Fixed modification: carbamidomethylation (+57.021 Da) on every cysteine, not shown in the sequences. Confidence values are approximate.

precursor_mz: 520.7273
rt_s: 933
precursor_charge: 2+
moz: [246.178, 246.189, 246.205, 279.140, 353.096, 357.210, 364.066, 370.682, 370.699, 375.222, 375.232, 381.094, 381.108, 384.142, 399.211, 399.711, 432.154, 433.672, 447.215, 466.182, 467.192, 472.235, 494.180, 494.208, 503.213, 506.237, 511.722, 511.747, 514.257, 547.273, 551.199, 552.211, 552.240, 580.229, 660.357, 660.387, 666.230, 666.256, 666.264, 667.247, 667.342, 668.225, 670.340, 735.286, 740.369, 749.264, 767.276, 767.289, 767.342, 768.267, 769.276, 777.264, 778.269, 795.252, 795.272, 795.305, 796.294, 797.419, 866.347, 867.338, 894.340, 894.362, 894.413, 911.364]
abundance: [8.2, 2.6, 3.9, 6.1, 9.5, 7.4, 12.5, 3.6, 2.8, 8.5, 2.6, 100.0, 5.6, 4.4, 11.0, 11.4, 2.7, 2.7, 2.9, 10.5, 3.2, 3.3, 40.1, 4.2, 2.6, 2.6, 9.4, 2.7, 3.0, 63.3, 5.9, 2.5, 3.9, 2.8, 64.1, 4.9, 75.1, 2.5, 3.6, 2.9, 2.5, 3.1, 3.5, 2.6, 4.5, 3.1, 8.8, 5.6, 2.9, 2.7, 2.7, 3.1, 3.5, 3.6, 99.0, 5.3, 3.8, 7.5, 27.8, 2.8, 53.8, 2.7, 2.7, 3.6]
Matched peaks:
- y2 +VK, 246.178
- y3 +E, 375.222
- y5 +GD, 547.273
- y6 +I, 660.357
- y7 +H, 797.419
- y7 2+, 399.211
- b2 +Y(ph)H, 381.094
- b3 +I, 494.180
- b4 +G, 551.199
- b5 +D, 666.230
- b6 +E, 795.272
- b7 +V, 894.340
- y3-H2O, 357.210
- b6-H2O, 777.264
- a3, 466.182
- a6, 767.276
- a7, 866.347
- precursor-H2O 2+, 511.722
- y7 2+ isotope, 399.711
Likeliest peptide: Y(ph)HIGDEVK
Reliability: near certain
Error: +2.4 ppm | Matched intensity: 79% | Backbone bonds with an ion: 7 of 7 | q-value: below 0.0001 | Protein: Protein RRP5 homolog (PDCD11, Q14690) | Position in protein: 497-504 | Organism: Homo sapiens | Measured neutral mass: 1039.440 Da

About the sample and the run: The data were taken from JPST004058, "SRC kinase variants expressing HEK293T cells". This sample is of Homo sapiens origin. Experimental condition: strain: HEK293T; material: cell lysate; extract: TiO2 phosphopeptide enrichment. Digested with trypsin.